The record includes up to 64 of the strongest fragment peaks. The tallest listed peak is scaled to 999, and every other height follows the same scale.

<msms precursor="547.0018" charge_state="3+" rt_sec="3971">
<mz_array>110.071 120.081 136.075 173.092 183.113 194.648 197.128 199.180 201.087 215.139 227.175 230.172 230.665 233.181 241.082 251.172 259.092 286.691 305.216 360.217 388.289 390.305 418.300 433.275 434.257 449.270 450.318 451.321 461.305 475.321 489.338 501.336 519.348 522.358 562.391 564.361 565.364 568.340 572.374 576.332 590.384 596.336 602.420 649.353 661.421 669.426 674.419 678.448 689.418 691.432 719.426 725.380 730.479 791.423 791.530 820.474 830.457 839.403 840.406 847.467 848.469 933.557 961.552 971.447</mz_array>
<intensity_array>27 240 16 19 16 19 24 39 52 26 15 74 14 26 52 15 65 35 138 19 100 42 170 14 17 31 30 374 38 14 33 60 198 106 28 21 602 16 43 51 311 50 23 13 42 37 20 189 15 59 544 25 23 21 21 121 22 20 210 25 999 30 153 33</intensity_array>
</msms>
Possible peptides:
1) [TMTpro]-LTAEELLNK[TMTpro] (confidence 99%)
Formula: C61[13C]14H129N13[15N]4O22 | Calculated mass: 1637.9849 Da | Precursor mass error: -0.8 ppm | Share of listed intensity explained: 74% | Cleavages seen: 8 of 8 | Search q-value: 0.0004 | Source protein: AP2-associated protein kinase 1 (AAK1, Q2M2I8) | Residues: 706-714 | Measured neutral mass: 1637.984 Da | Stretches of unproven order: none
Peaks accounted for: y1 451.321, y2 565.364, y3 678.448, y4 791.530, b1 418.300, b2 519.348, b3 590.384, b4 719.426, b5 848.469, b6 961.552, y3-NH3 661.421, b2-H2O 501.336, b3-H2O 572.374, b5-H2O 830.457, a1 390.305, a3 562.391, a4 691.432, a5 820.474, a6 933.557, internal-TA 173.092, internal-LL-CO 199.180, internal-AE 201.087, internal-LL 227.175, internal-EE-H2O 241.082, internal-EE 259.092, tag ion 305.216

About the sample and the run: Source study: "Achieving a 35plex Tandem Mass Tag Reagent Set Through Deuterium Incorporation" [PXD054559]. Sampled organism(s): Homo sapiens. The sample: material: cells. Proteins were proteolysed with trypsin. These are HCD spectra.